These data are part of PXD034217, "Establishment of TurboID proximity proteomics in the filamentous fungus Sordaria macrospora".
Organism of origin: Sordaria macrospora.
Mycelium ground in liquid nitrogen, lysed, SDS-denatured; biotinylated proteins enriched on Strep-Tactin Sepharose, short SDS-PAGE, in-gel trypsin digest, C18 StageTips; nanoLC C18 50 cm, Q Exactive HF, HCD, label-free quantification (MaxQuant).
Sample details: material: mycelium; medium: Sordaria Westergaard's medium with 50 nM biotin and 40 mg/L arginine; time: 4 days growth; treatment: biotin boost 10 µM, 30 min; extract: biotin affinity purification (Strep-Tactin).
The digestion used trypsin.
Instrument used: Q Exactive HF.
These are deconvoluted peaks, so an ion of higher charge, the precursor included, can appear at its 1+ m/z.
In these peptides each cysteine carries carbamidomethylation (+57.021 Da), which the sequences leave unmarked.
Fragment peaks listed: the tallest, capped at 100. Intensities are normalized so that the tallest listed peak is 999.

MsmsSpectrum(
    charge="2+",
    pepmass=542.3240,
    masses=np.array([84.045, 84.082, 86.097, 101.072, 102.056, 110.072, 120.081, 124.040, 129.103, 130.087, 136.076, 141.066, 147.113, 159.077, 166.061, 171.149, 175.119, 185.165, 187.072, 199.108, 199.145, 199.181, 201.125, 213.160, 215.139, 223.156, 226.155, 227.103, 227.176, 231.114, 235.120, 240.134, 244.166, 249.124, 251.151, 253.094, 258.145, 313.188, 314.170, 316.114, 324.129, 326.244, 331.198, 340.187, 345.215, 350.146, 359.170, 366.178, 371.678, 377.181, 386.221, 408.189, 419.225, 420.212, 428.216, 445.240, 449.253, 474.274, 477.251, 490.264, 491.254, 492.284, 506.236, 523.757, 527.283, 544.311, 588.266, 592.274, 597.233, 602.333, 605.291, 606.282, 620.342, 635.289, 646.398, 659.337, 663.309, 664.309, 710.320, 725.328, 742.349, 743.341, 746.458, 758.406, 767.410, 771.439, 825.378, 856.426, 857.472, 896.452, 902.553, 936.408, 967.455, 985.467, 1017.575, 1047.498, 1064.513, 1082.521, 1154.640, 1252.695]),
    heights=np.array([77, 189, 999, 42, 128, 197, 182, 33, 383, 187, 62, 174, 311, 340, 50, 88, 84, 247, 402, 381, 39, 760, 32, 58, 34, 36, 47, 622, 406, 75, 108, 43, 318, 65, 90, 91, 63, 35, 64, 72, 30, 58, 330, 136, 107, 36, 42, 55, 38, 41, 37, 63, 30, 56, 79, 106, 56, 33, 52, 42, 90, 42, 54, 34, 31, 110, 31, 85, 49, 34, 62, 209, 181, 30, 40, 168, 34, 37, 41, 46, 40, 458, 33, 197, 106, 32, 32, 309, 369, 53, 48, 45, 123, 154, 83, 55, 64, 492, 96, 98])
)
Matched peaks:
y1 +K 147.113
y3 +PS 331.198
y4 +N 445.240
y5 +V 544.311
y6 +D 659.337
y7 +V 758.406
y8 +V 857.472
b2 +II 227.176
b3 +V 326.244
y1-H2O 129.103
y1-NH3 130.087
y3-H2O 313.188
y3-NH3 314.170
y4-NH3 428.216
y5-NH3 527.283
a2 199.181
imm(K-NH3) 84.082
imm(L/I) 86.097
Best match: IIVVDVNPSK
Chance of being right: 0.95
Mods: none
Chemical formula: C49H86N12O15
Precursor error: -0.1 ppm
Intensity explained: 36%
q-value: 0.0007
Species: Sordaria macrospora
Measured neutral mass: 1082.633 Da